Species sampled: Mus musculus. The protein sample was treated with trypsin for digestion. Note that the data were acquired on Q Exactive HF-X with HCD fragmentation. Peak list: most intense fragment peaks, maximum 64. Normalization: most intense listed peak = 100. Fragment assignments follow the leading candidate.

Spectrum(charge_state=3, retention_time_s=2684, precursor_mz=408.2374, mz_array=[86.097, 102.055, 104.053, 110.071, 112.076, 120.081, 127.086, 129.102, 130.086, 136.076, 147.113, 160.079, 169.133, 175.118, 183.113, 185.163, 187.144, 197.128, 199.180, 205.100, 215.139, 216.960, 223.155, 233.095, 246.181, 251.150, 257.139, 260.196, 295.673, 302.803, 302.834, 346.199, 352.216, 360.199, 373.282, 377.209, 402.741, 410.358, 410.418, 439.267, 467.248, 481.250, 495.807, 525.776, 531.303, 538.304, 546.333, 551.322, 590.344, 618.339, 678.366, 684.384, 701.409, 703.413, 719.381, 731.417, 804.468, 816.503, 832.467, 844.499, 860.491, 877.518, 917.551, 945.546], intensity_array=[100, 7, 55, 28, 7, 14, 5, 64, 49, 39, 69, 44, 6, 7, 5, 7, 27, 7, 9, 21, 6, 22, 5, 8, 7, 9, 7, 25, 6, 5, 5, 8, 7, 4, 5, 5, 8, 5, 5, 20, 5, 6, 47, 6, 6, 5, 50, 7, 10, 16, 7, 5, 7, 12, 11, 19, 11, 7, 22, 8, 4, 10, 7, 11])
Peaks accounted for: immonium L/I (86.097) | immonium M (104.053) | y1-H2O+ (129.102) | y1-NH3+ (130.086) | immonium Y (136.076) | y1+ (147.113) | y3++ (187.144) | internal TI-H2O (197.128) | a2+ (205.100) | internal TI (215.139) | b2+ (233.095) | y2+ (260.196) | y3+ (373.282) | y7++ (439.267) | y8++ (495.807) | y9++ (546.333) | y7-NH3+ (860.491) | y7+ (877.518)
Top candidate: MTIGRQYLLK
Certainty: 99%
Other possibilities: none
Elemental formula: C55H95N15O14S | Calculated monoisotopic mass: 1221.6904 Da | Precursor error: +0.0 ppm | Explained intensity: 58% | Species: Mus musculus | Order not fixed by the main ion series: G4-Y7